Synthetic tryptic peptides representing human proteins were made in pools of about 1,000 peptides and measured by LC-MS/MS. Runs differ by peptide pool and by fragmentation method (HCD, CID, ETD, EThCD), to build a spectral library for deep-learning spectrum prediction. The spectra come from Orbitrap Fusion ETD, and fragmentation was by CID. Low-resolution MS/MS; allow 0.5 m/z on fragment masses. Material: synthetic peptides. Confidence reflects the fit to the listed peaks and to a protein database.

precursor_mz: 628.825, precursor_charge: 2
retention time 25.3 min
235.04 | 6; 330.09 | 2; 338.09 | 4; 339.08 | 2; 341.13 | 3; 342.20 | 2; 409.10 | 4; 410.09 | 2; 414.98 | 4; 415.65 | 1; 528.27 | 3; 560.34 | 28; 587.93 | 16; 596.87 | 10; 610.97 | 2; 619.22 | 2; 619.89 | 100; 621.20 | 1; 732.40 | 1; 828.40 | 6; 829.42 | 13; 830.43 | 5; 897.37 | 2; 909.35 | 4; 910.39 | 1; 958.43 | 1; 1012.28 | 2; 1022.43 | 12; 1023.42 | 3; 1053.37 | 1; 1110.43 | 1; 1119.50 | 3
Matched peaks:
* 235.04 = b2+
* 330.09 = b3-H2O+
* 528.27 = y5+
* 560.34 = y10++
* 619.89 = precursor-H2O++
* 909.35 = y8+
* 910.39 = y8+ iso1
* 1022.43 = y9+
* 1023.42 = y9+ iso1
* 1053.37 = b9+
* 1110.43 = b10+
* 1119.50 = y10+
Possible peptides: {"HPLAM[Oxidation]YPNLGK": "very strong, 99%"}
PTMs: oxidation on M5 | Chemical formula: C57H89N15O15S | Monoisotopic mass: 1255.6383 Da | Bond coverage: 6 of 10 | Measured neutral mass: 1255.635 Da | Order not fixed by the main ion series: A4-Y6, P7-L9